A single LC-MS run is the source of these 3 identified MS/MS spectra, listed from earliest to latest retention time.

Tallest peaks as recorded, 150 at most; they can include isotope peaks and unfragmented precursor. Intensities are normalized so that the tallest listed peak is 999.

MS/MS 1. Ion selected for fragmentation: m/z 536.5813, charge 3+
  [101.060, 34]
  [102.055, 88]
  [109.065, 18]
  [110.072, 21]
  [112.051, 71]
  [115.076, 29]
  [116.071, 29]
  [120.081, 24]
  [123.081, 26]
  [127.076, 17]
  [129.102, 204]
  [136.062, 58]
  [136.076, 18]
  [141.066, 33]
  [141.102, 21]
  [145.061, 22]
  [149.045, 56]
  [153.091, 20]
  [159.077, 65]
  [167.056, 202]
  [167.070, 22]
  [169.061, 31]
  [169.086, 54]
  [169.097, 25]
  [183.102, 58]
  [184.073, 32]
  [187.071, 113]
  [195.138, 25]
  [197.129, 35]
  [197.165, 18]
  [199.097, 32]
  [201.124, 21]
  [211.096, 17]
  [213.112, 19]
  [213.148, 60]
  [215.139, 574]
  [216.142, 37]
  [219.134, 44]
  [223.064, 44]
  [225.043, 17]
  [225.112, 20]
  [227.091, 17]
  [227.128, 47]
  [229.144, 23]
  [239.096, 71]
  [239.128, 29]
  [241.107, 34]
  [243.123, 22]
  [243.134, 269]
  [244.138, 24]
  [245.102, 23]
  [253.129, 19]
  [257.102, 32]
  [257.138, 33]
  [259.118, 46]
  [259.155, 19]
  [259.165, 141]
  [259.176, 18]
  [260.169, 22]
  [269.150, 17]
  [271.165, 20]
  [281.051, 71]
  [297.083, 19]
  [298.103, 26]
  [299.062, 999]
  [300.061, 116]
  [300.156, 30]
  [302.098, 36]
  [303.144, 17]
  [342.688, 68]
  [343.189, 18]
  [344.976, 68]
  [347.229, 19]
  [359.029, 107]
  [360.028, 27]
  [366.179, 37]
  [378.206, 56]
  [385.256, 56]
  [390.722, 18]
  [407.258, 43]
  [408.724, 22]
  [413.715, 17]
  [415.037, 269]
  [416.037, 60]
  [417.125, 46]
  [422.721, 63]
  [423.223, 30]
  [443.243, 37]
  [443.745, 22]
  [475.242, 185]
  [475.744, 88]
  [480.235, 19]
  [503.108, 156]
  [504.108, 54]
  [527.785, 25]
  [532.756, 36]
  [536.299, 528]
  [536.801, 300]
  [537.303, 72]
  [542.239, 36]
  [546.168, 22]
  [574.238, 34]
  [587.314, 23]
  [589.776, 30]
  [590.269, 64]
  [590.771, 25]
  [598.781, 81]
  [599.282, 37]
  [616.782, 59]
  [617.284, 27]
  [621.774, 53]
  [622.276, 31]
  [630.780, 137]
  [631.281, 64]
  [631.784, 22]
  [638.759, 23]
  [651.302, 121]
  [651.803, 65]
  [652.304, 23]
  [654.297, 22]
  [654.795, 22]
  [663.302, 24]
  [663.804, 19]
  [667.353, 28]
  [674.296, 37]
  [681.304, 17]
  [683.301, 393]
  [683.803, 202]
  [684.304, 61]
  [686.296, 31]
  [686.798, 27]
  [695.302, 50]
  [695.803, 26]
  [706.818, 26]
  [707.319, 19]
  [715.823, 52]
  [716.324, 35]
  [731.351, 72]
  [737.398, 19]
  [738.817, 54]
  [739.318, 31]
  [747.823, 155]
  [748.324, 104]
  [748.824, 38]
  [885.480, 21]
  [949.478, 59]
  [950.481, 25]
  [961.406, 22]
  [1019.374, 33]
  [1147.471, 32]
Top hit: LEGEDDPDRSM[Oxidation]KLS
Confidence: very high
Identified fragments: 102.055 immonium E; 201.124 y2-H2O; 215.139 a2; 216.142 a2 isotope; 219.134 y2; 243.134 b2; 244.138 b2 isotope; 300.156 b3; 302.098 internal-GED; 347.229 y3; 417.125 internal-GEDD; 443.243 y8-CH4SO^2+; 443.745 y8-CH4SO^2+ isotope; 475.242 y8^2+; 475.744 y8^2+ isotope; 532.756 y9^2+; 590.269 y10^2+; 590.771 y10^2+ isotope; 651.302 y12-CH4SO^2+; 651.803 y12-CH4SO^2+ isotope; 652.304 y12-CH4SO^2+ 2nd isotope; 654.795 y11^2+; 674.296 y12-H2O^2+; 683.301 y12^2+; 683.803 y12^2+ isotope; 684.304 y12^2+ 2nd isotope; 686.296 b12-H2O^2+; 686.798 b12-H2O^2+ isotope; 695.302 b12^2+; 695.803 b12^2+ isotope; 715.823 y13-CH4SO^2+; 716.324 y13-CH4SO^2+ isotope; 731.351 internal-PDRSM[Oxidation]K; 737.398 y6; 738.817 y13-H2O^2+; 739.318 y13-H2O^2+ isotope; 747.823 y13^2+; 748.324 y13^2+ isotope; 748.824 y13^2+ 2nd isotope; 885.480 y8-CH4SO; 949.478 y8; 950.481 y8 isotope

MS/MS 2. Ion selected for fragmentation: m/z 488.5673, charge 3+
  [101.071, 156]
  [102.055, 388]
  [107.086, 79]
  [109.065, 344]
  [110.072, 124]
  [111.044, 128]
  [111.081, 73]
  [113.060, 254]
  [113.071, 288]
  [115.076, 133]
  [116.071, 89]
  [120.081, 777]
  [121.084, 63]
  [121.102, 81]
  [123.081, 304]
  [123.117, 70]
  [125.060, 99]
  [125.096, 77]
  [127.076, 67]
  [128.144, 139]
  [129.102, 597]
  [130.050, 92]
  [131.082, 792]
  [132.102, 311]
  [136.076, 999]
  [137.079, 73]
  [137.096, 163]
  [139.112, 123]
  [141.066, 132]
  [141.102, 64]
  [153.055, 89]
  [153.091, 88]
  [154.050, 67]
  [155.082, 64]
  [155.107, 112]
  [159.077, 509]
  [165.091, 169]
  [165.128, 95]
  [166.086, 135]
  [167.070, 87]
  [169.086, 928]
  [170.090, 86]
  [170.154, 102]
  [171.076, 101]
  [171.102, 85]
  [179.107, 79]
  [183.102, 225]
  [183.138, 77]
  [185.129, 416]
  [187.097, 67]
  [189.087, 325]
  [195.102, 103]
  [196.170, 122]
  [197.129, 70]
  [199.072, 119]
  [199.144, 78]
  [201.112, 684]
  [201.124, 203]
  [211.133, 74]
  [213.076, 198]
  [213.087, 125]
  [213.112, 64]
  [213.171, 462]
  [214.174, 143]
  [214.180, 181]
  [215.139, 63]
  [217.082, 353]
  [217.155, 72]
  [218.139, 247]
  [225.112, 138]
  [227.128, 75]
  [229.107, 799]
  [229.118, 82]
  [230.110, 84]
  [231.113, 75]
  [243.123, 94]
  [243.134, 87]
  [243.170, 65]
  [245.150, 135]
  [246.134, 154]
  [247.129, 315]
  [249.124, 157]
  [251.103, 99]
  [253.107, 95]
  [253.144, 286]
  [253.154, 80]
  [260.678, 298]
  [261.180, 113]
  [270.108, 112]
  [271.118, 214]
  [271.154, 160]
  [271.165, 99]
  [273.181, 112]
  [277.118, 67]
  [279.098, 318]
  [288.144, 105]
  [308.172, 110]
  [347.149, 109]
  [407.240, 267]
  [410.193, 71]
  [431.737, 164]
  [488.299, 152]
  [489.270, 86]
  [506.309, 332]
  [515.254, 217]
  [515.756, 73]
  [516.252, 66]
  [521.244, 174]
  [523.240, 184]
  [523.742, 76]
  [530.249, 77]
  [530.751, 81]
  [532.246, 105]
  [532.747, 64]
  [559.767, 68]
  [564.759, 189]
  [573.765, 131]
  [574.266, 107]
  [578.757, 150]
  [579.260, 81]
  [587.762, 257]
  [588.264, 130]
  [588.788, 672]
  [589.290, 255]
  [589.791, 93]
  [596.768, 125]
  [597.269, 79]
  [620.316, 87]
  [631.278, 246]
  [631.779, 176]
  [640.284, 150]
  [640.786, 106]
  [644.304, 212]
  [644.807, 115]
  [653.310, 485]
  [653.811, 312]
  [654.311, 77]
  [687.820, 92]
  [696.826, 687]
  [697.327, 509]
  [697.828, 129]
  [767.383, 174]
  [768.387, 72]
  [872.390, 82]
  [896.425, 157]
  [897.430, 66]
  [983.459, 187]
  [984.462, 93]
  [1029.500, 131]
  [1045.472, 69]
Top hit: ASEFYRDGKYDL
Confidence: very high
Identified fragments: 102.055 immonium E; 120.081 immonium F; 121.084 immonium F isotope; 131.082 a2; 132.102 y1; 136.076 immonium Y; 137.079 immonium Y isotope; 141.066 b2-H2O; 159.077 b2; 229.118 y2-H2O; 247.129 y2; 270.108 b3-H2O; 410.193 y3; 515.254 y8^2+; 515.756 y8^2+ isotope; 588.788 y9^2+; 589.290 y9^2+ isotope; 589.791 y9^2+ 2nd isotope; 644.304 y10-H2O^2+; 644.807 y10-H2O^2+ isotope; 653.310 y10^2+; 653.811 y10^2+ isotope; 654.311 y10^2+ 2nd isotope; 687.820 y11-H2O^2+; 696.826 y11^2+; 697.327 y11^2+ isotope; 697.828 y11^2+ 2nd isotope; 1029.500 y8

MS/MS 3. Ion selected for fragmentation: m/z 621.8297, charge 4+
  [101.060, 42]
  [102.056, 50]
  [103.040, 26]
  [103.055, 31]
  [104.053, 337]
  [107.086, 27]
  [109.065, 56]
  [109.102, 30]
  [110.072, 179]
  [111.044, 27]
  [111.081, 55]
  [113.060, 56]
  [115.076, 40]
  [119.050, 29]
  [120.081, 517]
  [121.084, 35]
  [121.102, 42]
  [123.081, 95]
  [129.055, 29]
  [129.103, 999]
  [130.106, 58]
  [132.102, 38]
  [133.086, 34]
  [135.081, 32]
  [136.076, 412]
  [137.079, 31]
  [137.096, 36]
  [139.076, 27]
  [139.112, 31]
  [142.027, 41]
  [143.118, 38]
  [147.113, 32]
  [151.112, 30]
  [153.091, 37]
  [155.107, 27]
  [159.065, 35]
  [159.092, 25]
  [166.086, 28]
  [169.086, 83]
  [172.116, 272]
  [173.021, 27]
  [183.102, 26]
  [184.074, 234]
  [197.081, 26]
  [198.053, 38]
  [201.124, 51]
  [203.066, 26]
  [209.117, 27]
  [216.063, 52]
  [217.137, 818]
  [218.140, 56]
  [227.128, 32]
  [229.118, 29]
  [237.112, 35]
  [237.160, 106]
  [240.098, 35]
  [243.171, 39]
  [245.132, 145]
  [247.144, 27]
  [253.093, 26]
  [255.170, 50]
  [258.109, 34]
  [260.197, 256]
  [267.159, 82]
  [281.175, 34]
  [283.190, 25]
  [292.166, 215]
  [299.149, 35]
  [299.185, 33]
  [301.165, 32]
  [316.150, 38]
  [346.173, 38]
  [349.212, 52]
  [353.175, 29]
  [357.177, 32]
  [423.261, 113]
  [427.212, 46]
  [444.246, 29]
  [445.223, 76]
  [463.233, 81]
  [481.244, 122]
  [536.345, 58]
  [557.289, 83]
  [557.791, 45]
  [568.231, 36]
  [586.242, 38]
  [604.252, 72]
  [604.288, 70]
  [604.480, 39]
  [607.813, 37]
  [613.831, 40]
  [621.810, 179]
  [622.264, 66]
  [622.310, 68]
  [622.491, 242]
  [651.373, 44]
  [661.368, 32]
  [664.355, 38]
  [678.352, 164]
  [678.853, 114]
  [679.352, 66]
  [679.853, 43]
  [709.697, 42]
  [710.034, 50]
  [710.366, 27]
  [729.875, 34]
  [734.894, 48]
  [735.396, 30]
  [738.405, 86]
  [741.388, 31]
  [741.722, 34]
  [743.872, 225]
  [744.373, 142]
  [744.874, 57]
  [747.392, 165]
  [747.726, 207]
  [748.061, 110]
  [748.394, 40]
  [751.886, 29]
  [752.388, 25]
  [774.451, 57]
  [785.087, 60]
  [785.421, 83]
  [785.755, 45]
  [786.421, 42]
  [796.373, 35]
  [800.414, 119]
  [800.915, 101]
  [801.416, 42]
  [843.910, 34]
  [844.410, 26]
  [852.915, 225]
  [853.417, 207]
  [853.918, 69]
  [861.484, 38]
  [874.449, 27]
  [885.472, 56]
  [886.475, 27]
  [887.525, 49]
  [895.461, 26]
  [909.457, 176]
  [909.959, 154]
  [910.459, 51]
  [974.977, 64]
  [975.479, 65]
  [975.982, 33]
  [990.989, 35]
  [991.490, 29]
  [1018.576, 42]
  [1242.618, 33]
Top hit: MIIYRDLISHDELFSDIYKI
Confidence: very high
Identified fragments: 102.056 immonium E; 104.053 immonium M; 110.072 immonium H; 120.081 immonium F; 121.084 immonium F isotope; 132.102 y1; 136.076 immonium Y; 137.079 immonium Y isotope; 201.124 internal-IS; 203.066 internal-SD; 217.137 a2; 218.140 a2 isotope; 229.118 internal-DL; 243.171 y2-NH3; 245.132 b2; 253.093 internal-HD; 260.197 y2; 292.166 internal-YK; 316.150 internal-SDI; 423.261 y3; 444.246 b7-H2O^2+; 536.345 y4; 651.373 y5; 709.697 y17^3+; 710.034 y17^3+ isotope; 710.366 y17^3+ 2nd isotope; 738.405 y6; 743.872 b12^2+; 744.373 b12^2+ isotope; 744.874 b12^2+ 2nd isotope; 747.392 y18^3+; 747.726 y18^3+ isotope; 748.061 y18^3+ 2nd isotope; 748.394 y18^3+ 3rd isotope; 785.087 y19^3+; 785.421 y19^3+ isotope; 785.755 y19^3+ 2nd isotope; 800.414 b13^2+; 800.915 b13^2+ isotope; 801.416 b13^2+ 2nd isotope; 885.472 y7; 886.475 y7 isotope; 895.461 y15-H2O^2+; 974.977 b16^2+; 975.479 b16^2+ isotope; 975.982 b16^2+ 2nd isotope; 1018.576 b8; 1242.618 y10

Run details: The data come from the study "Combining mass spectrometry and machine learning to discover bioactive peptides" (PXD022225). Source species: Mus musculus. Sample details: material: brain; strain: C57BL/KS; genotype: Lepr db/+; health: lean control; time: age 15 weeks. A protease was not used on the sample before the peptides were measured. Which fragmentation method? HCD.